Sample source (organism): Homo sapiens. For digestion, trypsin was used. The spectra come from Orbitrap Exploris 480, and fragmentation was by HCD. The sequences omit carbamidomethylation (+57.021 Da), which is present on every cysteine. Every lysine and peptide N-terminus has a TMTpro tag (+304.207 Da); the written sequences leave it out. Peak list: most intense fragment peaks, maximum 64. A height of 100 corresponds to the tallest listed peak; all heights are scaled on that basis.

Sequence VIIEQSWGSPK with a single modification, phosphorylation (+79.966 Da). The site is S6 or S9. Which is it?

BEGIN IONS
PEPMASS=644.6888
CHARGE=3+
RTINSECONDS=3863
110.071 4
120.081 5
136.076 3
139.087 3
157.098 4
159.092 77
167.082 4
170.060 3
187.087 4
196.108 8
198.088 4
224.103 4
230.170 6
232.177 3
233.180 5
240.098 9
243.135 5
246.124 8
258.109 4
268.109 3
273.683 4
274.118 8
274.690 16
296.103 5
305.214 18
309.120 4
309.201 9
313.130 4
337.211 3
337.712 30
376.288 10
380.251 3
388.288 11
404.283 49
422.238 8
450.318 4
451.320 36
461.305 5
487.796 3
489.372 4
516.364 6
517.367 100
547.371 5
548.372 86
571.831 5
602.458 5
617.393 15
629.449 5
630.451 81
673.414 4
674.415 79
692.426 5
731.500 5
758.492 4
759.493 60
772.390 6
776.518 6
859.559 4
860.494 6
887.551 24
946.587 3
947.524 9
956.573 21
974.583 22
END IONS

Supporting ion data: y4 at 772.390 and b6 at 974.583. Fit: S9, not S6. Site assignment: S9 (VIIEQSWGS(ph)PK).

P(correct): 99%
Ions assigned:
| m/z | ion |
|---|---|
| 451.32 | y1 +K |
| 548.37 | y2 +P |
| 274.69 | y2 2+ |
| 772.39 | y4 +GS(ph) |
| 404.28 | b1 +V |
| 517.37 | b2 +I |
| 630.45 | b3 +I |
| 759.49 | b4 +E |
| 887.55 | b5 +Q |
| 974.58 | b6 +S |
| 617.39 | y3-H3PO4 |
| 309.20 | y3-H3PO4 2+ |
| 674.42 | y4-H3PO4 |
| 337.71 | y4-H3PO4 2+ |
| 860.49 | y5-H3PO4 |
| 947.52 | y6-H3PO4 |
| 956.57 | b6-H2O |
| 376.29 | a1 |
| 489.37 | a2 |
| 602.46 | a3 |
| 731.50 | a4 |
| 859.56 | a5 |
| 946.59 | a6 |
| 240.10 | internal-EQ-H2O |
| 243.14 | internal-IE |
| 246.12 | internal-SW-CO |
| 258.11 | internal-EQ |
| 274.12 | internal-SW |
| 159.09 | imm(W) |
| 305.21 | tag ion |